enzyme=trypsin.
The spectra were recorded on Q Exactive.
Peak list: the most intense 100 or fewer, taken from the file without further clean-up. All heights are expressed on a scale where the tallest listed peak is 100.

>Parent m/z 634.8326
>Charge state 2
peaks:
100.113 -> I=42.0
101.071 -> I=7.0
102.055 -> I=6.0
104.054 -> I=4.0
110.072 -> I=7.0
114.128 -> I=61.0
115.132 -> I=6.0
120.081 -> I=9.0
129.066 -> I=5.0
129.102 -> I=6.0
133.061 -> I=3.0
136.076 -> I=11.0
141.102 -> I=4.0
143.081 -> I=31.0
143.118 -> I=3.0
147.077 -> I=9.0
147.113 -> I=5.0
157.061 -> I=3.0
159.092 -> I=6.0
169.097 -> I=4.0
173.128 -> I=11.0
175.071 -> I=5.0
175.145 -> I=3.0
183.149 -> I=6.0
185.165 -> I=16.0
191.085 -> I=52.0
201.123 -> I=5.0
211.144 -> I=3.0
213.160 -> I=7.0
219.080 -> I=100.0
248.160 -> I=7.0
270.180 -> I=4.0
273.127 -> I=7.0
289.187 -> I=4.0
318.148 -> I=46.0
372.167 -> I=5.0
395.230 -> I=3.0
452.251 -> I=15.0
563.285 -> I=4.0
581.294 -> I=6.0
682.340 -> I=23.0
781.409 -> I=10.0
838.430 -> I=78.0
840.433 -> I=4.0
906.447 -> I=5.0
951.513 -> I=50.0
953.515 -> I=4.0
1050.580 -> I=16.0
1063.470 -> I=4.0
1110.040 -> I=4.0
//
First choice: SMVIGVTEGFTK
Confidence: 0.99
Modified residues: none
Molecular formula: C56H93N13O18S
Theoretical neutral mass: 1267.6482 Da
Mass error: +1.9 ppm
Share of listed intensity explained: 65%
Backbone bonds with an ion: 10 of 11
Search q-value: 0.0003
Precursor neutral mass: 1267.651 Da
Termini: one end was not made by the enzyme
Labelled peaks: 102.055 imm(E), 104.054 imm(M), 120.081 imm(F), 129.102 y1-18, 147.113 y1, 173.128 internal VT-28, 185.165 internal VI-28, 191.085 a2, 201.123 internal VT, 213.160 internal VI, 219.080 b2, 248.160 y2, 270.180 internal VIG, 318.148 b3, 395.230 y3, 452.251 y4, 563.285 y5-18, 581.294 y5, 682.340 y6, 781.409 y7, 838.430 y8, 951.513 y9, 1050.580 y10